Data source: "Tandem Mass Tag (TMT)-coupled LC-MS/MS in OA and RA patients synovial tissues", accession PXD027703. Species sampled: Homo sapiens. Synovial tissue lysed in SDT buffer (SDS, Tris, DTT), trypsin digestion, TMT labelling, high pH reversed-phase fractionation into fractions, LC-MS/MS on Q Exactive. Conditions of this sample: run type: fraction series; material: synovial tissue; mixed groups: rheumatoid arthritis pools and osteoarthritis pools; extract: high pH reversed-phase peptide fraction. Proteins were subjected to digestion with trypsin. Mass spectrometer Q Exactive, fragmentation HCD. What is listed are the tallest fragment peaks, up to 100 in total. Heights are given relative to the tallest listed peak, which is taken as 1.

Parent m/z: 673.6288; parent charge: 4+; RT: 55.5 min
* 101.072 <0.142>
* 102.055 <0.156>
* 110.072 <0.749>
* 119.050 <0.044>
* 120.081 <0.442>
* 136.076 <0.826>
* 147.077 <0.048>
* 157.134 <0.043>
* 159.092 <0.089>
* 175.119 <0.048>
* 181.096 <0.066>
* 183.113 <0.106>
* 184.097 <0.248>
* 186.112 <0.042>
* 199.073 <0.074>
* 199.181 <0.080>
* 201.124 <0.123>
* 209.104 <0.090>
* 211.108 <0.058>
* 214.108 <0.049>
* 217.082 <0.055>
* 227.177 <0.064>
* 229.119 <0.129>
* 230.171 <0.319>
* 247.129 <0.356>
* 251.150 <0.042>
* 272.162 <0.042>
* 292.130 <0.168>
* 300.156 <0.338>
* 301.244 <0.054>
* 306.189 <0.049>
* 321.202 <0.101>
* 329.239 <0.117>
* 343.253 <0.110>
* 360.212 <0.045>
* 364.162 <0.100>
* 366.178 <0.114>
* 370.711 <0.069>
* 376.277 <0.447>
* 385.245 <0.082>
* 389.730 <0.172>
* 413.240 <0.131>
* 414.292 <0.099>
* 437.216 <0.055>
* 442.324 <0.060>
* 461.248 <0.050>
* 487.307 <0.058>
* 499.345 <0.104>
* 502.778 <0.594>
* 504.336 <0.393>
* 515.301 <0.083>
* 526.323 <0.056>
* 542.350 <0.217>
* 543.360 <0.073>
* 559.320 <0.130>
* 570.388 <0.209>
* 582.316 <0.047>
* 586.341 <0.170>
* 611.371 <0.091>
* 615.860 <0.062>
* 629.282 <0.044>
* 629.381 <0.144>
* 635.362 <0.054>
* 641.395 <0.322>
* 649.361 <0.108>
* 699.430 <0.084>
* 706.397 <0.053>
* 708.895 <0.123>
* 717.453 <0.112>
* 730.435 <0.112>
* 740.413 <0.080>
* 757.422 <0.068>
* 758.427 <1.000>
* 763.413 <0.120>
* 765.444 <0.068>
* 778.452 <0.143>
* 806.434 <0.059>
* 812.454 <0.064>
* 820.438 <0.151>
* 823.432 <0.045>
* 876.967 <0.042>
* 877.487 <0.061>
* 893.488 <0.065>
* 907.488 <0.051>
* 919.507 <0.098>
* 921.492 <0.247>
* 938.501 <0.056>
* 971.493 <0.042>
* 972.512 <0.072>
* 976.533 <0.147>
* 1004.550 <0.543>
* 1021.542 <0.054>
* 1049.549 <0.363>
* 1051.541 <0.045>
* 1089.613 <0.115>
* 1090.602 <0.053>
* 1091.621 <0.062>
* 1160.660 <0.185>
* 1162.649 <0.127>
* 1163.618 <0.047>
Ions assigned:
- y1, 376.277
- y2, 504.336
- y3, 641.395
- y3^2, 321.202
- y4, 778.452
- y4^2, 389.730
- y6, 1004.550
- y6^2, 502.778
- y7^2, 559.320
- y8^2, 615.860
- y10^2, 708.895
- y11^2, 765.444
- b1, 343.253
- b2, 414.292
- b3, 542.350
- b4, 629.381
- b5, 758.427
- b6, 921.492
- b7, 1049.549
- y2-NH3, 487.307
- b4-H2O, 611.371
- b5-H2O, 740.413
- a5, 730.435
- internal-SE-H2O, 199.073
- internal-LL-CO, 199.181
- internal-DI-CO, 201.124
- internal-SE, 217.082
- internal-LL, 227.177
- internal-DI, 229.119
- internal-YQ, 292.130
- internal-LAD, 300.156
- internal-PEH, 364.162
- internal-LLAD, 413.240
- internal-PEHHQ, 629.282
- imm Q, 101.072
- imm E, 102.055
- imm H, 110.072
- imm Y, 136.076
- tag ion, 230.171
Putative peptide: [TMT6plex]-LAQSEYQLLADIIPEHHQK[TMT6plex] (99%)
Modifications: a TMT 6/10/11-plex tag on the N-terminus and a TMT 6/10/11-plex tag on K19; Calculated mass: 2690.4797 Da; Matched intensity: 62%; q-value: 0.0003; Observed mass: 2690.486 Da; Residues whose order the peaks leave open: A10-D11, P14-E15